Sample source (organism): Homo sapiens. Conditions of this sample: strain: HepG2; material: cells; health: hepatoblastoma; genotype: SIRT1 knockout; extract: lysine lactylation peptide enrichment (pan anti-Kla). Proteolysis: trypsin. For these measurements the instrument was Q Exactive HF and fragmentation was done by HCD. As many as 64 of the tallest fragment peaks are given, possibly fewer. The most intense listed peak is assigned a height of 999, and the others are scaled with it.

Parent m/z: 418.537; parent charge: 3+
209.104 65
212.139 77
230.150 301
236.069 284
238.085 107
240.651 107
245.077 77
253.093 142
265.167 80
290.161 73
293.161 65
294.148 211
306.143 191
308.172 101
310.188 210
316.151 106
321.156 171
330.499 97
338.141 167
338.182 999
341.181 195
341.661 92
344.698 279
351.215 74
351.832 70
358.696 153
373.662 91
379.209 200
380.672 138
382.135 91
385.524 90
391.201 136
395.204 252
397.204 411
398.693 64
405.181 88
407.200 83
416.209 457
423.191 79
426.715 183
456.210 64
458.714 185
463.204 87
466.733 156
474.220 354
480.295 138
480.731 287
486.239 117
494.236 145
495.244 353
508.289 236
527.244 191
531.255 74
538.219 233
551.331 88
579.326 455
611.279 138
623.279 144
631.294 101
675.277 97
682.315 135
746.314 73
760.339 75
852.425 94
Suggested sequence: K(+72.02)HGLAHDEM(+15.99)K (confidence 75%)
Neutral mass: 1252.589 Da
Peaks accounted for:
294.148: y2
423.191: y3
538.219: y4
675.277: y5
338.141: y5++
746.314: y6
373.662: y6++
458.714: y8++
306.143: y8+++
527.244: y9++
351.832: y9+++
338.182: b2
395.204: b3
508.289: b4
579.326: b5
358.696: b6++
416.209: b7++
480.731: b8++
230.150: y2-CH4SO
405.181: y3-H2O
474.220: y4-CH4SO
611.279: y5-CH4SO
682.315: y6-CH4SO
341.661: y6-CH4SO++
852.425: y8-CH4SO
426.715: y8-CH4SO++
495.244: y9-CH4SO++
321.156: b2-NH3
407.200: b7-H2O++
310.188: a2
480.295: a4
551.331: a5
397.204: p-CH4SO+++
209.104: internal AH
245.077: internal DE
253.093: internal HD
308.172: internal HGL
379.209: internal HGLA
382.135: internal HDE